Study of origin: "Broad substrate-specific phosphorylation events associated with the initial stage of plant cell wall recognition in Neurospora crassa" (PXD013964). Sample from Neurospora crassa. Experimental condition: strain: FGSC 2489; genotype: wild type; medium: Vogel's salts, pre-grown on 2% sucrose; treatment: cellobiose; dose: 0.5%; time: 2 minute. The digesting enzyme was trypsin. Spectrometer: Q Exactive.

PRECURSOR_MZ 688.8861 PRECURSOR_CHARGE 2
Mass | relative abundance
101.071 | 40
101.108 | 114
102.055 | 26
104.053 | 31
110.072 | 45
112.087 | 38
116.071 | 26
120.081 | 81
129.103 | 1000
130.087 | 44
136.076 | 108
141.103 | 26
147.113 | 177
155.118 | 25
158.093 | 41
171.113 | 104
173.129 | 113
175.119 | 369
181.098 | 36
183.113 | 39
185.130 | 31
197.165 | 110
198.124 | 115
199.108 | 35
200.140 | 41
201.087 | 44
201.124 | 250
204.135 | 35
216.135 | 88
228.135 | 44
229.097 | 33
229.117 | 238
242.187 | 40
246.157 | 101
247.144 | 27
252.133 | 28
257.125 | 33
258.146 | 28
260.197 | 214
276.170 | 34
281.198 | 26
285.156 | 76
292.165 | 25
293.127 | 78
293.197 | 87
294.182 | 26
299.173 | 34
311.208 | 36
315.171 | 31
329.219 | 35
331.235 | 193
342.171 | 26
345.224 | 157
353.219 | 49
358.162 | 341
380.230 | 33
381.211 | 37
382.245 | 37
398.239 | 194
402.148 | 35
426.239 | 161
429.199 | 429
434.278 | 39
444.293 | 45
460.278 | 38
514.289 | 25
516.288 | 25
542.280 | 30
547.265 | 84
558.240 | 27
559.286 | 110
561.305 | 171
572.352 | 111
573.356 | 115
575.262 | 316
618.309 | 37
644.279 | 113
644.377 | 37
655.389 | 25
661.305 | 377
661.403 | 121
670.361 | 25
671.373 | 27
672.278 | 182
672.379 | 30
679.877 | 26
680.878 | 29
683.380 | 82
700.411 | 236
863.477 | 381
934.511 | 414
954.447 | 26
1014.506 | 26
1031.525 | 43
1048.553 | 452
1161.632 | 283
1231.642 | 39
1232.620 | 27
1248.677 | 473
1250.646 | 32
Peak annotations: 1248.677 -> y11, 1048.553 -> y9, 934.511 -> y8, 863.477 -> y7, 175.119 -> y1, 1161.632 -> y10, 700.411 -> y6, 398.239 -> QVVA internal, 426.239 -> b4-NH3, 345.224 -> y3, 198.124 -> b2-H2O, 101.108 -> a1, 572.352 -> y5, 136.076 -> imm Y, 246.157 -> y2, 216.135 -> b2, 683.380 -> y6-NH3, 444.293 -> y4, 1031.525 -> y9-NH3, 158.093 -> y1-NH3, 101.071 -> imm Q, 1231.642 -> y11-NH3, 112.087 -> imm R-NH3, 311.208 -> b3-H2O, 329.219 -> b3, 199.108 -> b2-NH3, 299.173 -> LNA internal, 679.877 -> precursor-H2O^2
Proposed sequence: KSLNAYQQVVAR, probability 99%
Molecular formula: C60H101N19O18; Calculated monoisotopic mass: 1375.7572 Da; Mass error: +0.3 ppm; Bonds covered: 11 of 11; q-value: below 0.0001; From protein: glutamine--fructose-6-phosphate transaminase (isomerizing) (gfa1, Q7S0B7); Species: Neurospora crassa